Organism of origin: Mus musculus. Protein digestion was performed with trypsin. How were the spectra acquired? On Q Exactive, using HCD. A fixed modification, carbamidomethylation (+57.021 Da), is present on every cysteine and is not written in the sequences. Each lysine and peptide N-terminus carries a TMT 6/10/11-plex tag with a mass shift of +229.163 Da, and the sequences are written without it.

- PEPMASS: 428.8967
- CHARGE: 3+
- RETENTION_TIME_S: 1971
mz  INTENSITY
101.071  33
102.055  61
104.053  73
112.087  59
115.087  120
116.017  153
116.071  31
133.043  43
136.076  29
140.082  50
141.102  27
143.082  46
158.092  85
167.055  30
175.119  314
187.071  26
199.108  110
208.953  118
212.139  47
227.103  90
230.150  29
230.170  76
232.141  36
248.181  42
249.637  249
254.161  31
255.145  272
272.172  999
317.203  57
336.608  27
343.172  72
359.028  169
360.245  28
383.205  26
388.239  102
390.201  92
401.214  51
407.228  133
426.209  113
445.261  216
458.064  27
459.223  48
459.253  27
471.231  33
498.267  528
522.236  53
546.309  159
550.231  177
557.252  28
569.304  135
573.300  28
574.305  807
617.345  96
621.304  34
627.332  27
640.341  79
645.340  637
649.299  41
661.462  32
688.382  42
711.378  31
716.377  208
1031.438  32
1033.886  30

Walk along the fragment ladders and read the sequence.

The precursor, m/z 428.8967 with charge state 3+, has neutral mass 1283.668 Da.

The y series goes from the C-terminus, and its starting value is water plus a proton (19.018):
y1 175.119: +156.101 = R
y2 272.172: +97.053 = P
y3 401.214: +129.042 = E
y4 498.267: +97.053 = P
y5 569.304: +71.037 = A
y6 640.341: +71.037 = A
y7 711.378: +71.037 = A
Gap between the last y ion and the whole peptide (MH+): 573.30 = a stretch that the mass alone does not identify

The b ladder begins at 1.007 (a proton) and is read from the N-terminus:
b1 317.203: +316.196 = S with the terminal +229.16
b2 388.239: +71.036 = A
b3 445.261: +57.022 = G
b4 574.305: +129.044 = E
b5 645.340: +71.035 = A
b6 716.377: +71.037 = A

Spectrum assigned to SAGEAAAPEPR (calc. 1283.667 Da).

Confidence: 0.99
Peak assignments:
102.055,E immonium
112.087,R-NH3 immonium
115.087,int. AA-CO
143.082,int. AA
158.092,y1-NH3
175.119,y1
187.071,int. GE
199.108,int. PE-CO
227.103,int. PE
230.170,cleaved tag
249.637,y4^2+
254.161,y2-H2O
255.145,y2-NH3
272.172,y2
317.203,b1
360.245,a2
383.205,y3-H2O
388.239,b2
401.214,y3
445.261,b3
498.267,y4
546.309,a4
569.304,y5
574.305,b4
617.345,a5
627.332,b5-H2O
640.341,y6
645.340,b5
688.382,a6
711.378,y7
716.377,b6